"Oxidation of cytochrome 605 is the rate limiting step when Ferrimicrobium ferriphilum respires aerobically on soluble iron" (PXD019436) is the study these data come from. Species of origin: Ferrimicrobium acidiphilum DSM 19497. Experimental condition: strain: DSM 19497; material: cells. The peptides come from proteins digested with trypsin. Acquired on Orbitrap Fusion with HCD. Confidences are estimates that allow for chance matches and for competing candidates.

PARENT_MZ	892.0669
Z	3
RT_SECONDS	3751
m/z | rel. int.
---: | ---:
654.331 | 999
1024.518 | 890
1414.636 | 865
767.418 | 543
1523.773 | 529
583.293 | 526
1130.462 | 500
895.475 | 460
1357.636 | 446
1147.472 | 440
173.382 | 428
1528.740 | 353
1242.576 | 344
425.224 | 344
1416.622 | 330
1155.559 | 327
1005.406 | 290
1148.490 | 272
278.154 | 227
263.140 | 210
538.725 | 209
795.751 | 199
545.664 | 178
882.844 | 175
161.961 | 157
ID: DSETNTEVEAALGDSMEQLASAFMK
Certainty: 0.99
Alternatives: none close
PTMs: none
Chemical formula: C110H176N28O45S2
Share of listed intensity explained: 63%
Bond coverage: 11 of 24
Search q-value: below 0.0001
From protein: Uncharacterized protein (FEAC_19850, A0A0D8FSK6)
Organism: Ferrimicrobium acidiphilum
Residues whose order the peaks leave open: D1-E9, G13-S15, S21-A22, M24-K25
Marked peaks: 278.154: y2 | 425.224: y3 | 583.293: y5 | 654.331: y6 | 767.418: y7 | 895.475: y8 | 1005.406: b9 | 1024.518: y9 | 1130.462: b11-NH3 | 1147.472: b11 | 1155.559: y10 | 1414.636: y13